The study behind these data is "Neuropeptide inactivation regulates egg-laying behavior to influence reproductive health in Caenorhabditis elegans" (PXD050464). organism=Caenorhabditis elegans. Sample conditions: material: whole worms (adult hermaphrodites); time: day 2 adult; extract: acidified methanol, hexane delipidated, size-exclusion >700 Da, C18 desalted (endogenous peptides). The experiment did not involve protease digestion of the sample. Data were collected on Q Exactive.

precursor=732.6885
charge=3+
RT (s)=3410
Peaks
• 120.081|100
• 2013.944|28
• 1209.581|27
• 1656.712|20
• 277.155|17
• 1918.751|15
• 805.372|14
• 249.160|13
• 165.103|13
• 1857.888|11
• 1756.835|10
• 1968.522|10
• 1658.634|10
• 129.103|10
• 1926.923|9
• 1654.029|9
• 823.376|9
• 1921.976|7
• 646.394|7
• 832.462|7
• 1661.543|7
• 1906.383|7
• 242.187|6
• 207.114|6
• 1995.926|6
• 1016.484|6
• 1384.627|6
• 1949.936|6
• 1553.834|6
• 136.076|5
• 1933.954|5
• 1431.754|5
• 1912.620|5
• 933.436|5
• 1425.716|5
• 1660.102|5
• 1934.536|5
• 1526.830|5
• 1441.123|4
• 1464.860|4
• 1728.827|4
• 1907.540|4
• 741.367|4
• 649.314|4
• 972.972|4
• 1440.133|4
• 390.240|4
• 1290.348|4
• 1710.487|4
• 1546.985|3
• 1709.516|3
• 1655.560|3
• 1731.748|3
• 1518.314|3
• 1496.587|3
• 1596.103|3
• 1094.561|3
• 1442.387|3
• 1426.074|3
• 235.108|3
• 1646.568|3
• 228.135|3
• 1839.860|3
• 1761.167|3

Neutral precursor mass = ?
Applying (m/z − 1.00728) × 3 yields 2195.044 Da.

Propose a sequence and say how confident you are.
LYLKQADFDDPRM[+15.9949]FTSSF-[-0.9840] (98%)

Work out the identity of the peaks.
120.081 (immonium F); 136.076 (immonium Y); 165.103 (y1); 242.187 (LK internal); 249.160 (a2); 277.155 (b2); 390.240 (b3); 646.394 (b5); 649.314 (PRM[+15.9949]FT internal); 832.462 (b7); 972.972 (b16^2); 1016.484 (b17^2); 1094.561 (b9); 1209.581 (b10); 1756.835 (b14); 1839.860 (b15-18); 1857.888 (b15); 1926.923 (b16-18); 2013.944 (b17-18)

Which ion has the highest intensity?
The peak at m/z 120.081 comes from immonium F, that is, the immonium ion of phenylalanine.